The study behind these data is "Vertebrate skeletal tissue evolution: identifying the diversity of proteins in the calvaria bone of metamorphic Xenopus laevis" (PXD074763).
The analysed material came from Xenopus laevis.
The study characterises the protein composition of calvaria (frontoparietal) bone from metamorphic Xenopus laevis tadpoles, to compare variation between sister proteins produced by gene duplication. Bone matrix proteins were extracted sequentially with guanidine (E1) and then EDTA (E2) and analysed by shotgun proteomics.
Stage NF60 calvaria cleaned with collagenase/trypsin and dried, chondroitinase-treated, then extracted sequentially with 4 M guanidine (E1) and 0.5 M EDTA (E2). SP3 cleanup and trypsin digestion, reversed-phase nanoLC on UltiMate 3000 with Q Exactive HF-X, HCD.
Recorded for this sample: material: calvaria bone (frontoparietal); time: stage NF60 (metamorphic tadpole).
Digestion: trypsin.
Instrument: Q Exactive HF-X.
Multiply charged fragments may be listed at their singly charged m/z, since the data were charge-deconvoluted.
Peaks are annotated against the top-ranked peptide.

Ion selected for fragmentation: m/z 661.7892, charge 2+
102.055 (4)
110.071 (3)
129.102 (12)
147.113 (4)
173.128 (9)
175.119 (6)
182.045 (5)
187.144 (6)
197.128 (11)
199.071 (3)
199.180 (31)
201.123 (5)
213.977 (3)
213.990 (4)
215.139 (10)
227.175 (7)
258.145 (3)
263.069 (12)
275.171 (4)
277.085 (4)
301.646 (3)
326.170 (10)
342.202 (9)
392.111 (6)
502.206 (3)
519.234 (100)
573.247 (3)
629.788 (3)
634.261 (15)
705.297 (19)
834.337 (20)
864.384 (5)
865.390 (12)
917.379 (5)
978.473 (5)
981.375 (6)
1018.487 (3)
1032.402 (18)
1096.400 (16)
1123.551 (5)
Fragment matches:
175.119 y1 +R
519.234 y4 +PSC(cam)
634.261 y5 +D
705.297 y6 +A
834.337 y7 +E
981.375 y8 +M(ox)
1096.400 y9 +D
227.175 b2 +LL
342.202 b3 +D
502.206 y4-NH3
917.379 y8-CH4SO
1032.402 y9-CH4SO
199.180 a2
629.788 precursor-CH4SO(2+)
263.069 int DM(ox)
277.085 int M(ox)E
392.111 int DM(ox)E
102.055 immonium E
Matches:
1. LLDM(ox)EADPSC(cam)R (prob. 0.99)
Formula: C52H87N15O21S2; Error: -0.3 ppm; Matched intensity: 69%; Bond coverage: 7 of 10; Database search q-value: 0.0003; Order not shown by the fragments: P8-C10